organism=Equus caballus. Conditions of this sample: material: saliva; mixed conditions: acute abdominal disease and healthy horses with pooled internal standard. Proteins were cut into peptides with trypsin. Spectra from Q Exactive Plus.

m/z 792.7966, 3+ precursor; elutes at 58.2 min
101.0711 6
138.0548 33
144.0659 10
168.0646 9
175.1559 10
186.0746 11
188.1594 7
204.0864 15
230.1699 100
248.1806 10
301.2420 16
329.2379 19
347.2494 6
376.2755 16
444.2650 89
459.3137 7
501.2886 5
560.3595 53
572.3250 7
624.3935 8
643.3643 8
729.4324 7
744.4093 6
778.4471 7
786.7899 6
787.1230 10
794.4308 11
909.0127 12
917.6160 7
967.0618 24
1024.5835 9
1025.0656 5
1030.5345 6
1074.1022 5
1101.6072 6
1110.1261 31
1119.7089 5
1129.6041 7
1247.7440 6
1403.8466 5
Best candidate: (+229.16)-VN(+0.98)GAATTQGVQTTK(+229.16)PSK(+229.16)
Confidence: confident
Molecular formula: C94[13C]12H181N24[15N]3O33
Bonds covered: 13 of 16
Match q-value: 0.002
From protein: Immmunoglobulin lambda light chain variable region (IGL, A0A0A1E6M0)
Residues: 175-191
Measured neutral mass: 2375.368 Da
Residues the ladder does not order: T7-Q8, P15-S16
Peak labels:
101.0711 6 imm Q
138.0548 33 ?
144.0659 10 ?
168.0646 9 ?
175.1559 10 ?
186.0746 11 ?
188.1594 7 ?
204.0864 15 ?
230.1699 100 whole tag
248.1806 10 ?
301.2420 16 a1
329.2379 19 b1
347.2494 6 ?
376.2755 16 y1
444.2650 89 b2
459.3137 7 y4++
501.2886 5 b3
560.3595 53 y3
572.3250 7 b4
624.3935 8 y7++
643.3643 8 b5
729.4324 7 ?
744.4093 6 b6
778.4471 7 ?
786.7899 6 p-H2O+++
787.1230 10 p-NH3+++
794.4308 11 ?
909.0127 12 b14++
917.6160 7 y4
967.0618 24 y15++
1024.5835 9 y16++
1025.0656 5 ?
1030.5345 6 b9
1074.1022 5 ?
1101.6072 6 a10
1110.1261 31 ?
1119.7089 5 y6
1129.6041 7 b10
1247.7440 6 ?
1403.8466 5 y9